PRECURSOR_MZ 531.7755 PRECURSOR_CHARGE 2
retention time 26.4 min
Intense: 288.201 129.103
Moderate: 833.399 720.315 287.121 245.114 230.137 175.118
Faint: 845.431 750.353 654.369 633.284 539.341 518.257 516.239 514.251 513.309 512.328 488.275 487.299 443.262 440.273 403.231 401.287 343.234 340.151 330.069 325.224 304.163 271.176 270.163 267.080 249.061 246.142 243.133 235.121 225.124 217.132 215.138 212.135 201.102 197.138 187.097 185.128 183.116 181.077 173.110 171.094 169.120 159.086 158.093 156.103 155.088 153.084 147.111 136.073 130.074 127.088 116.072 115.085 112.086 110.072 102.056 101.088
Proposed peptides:
1. TKISDDDLR [very high]
Theoretical neutral mass: 1061.5353 Da; Measured neutral mass: 1061.536 Da; Residues whose order the peaks leave open: T1-K2
Peaks accounted for: 288.20 = y2 | 833.40 = y7 | 175.12 = y1 | 720.32 = y6 | 271.18 = y2-NH3 | 343.23 = b3 | 158.09 = y1-NH3 | 518.26 = y4 | 403.23 = y3 | 112.09 = R-NH3 immonium | 325.22 = b3-H2O | 633.28 = y5

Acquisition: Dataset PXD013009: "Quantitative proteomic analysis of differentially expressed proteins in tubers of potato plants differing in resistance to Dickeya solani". Material from Solanum tuberosum was analysed. Conditions of this sample: material: tuber tissue. Cleavage enzyme: trypsin. Acquisition instrument: Q Exactive.